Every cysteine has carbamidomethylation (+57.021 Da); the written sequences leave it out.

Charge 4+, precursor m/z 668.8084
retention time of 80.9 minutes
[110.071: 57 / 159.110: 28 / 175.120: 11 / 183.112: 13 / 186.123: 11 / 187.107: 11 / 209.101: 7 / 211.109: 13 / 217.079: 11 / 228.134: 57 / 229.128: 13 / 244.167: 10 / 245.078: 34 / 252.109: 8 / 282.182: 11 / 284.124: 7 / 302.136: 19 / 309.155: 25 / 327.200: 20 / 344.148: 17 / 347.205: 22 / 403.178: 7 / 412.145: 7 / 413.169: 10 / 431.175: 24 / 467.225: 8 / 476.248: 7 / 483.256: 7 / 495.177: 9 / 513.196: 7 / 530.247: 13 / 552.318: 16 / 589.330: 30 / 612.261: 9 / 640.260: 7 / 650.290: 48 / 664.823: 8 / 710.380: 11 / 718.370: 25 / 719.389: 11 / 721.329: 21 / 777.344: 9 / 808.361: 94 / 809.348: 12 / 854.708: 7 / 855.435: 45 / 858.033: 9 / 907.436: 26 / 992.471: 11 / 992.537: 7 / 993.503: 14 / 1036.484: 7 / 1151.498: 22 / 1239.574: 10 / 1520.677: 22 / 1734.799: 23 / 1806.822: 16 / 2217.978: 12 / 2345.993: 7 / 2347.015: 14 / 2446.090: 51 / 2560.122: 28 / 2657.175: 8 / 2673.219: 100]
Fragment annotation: 175.120 -> y1 +R | 347.205 -> y3 +TA | 476.248 -> y4 +E | 589.330 -> y5 +L | 718.370 -> y6 +E | 855.435 -> y7 +H | 992.471 -> y8 +H | 1734.799 -> y15 | 2345.993 -> y20 | 228.134 -> b2 +IN | 327.200 -> b3 +V | 1239.574 -> b11 | 1520.677 -> b14 +GHS | 229.128 -> y2-NH3 | 808.361 -> y14-H2O^2 | 211.109 -> b2-NH3 | 284.124 -> ETA-H2O internal | 302.136 -> ETA internal | 110.071 -> immonium H | 2347.015 -> y20 iso1
ID: INVECNHATLSGHSCHHELETAR (almost certain, 99%)
Modified residues: only the fixed ones | Molecular formula: C108H170N38O38S2 | Calculated mass: 2671.1980 Da | Mass error: +2.4 ppm | Matched intensity: 41% | Cleavages seen: 12 of 22 | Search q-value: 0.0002 | Observed mass: 2671.204 Da | Stretches of unproven order: I1-N2, E4-A8, T9-S11, G12-S14, T21-A22

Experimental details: Sample details: organism: Hordeum vulgare; material: seed embryo; extract: phosphopeptide enrichment (HAMMOC). Digested with trypsin. Acquired on TripleTOF 5600.